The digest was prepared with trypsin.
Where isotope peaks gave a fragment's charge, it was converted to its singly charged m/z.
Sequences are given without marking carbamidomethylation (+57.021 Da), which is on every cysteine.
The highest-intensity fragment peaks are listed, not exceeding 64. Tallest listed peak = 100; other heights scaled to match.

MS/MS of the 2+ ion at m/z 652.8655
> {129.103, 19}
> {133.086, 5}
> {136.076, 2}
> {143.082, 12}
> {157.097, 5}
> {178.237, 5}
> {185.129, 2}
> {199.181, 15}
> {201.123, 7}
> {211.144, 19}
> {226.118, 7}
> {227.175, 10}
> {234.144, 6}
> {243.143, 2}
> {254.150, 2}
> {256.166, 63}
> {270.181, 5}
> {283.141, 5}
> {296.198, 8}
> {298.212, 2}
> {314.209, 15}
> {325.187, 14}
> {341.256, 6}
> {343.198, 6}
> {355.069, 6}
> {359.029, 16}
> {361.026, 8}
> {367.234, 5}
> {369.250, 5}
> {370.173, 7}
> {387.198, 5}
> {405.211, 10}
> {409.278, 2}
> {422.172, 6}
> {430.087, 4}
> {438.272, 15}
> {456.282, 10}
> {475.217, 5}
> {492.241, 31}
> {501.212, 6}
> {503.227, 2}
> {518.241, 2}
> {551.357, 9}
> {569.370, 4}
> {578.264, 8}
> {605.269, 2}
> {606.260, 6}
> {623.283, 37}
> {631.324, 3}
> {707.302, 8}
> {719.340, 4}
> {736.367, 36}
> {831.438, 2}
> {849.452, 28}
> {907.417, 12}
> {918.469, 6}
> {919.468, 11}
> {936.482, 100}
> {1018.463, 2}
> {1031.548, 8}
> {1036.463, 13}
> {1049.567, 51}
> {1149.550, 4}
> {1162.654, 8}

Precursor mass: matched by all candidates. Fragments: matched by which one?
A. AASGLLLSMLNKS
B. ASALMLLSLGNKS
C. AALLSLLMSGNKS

Result: C, AALLSLLMSGNKS. For the b and y ions, the match counts are 3 for A, 3 for B and 14 for C.

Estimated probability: 0.99
Peak annotations:
143.08 → b2
185.13 → int. AL
199.18 → int. LL-CO
201.12 → int. LS
227.18 → int. LL
234.14 → y2
256.17 → b3
296.20 → int. LLS-H2O
298.21 → int. ALL
314.21 → int. LLS
341.26 → a4
369.25 → b4
387.20 → y4-H2O
405.21 → y4
438.27 → b5-H2O
456.28 → b5
475.22 → y5-NH3
492.24 → y5
551.36 → b6-H2O
569.37 → b6
605.27 → y6-H2O
606.26 → y6-NH3
623.28 → y6
719.34 → y7-NH3
736.37 → y7
831.44 → y8-H2O
849.45 → y8
918.47 → y9-H2O
936.48 → y9
1031.55 → y10-H2O
1049.57 → y10
1162.65 → y11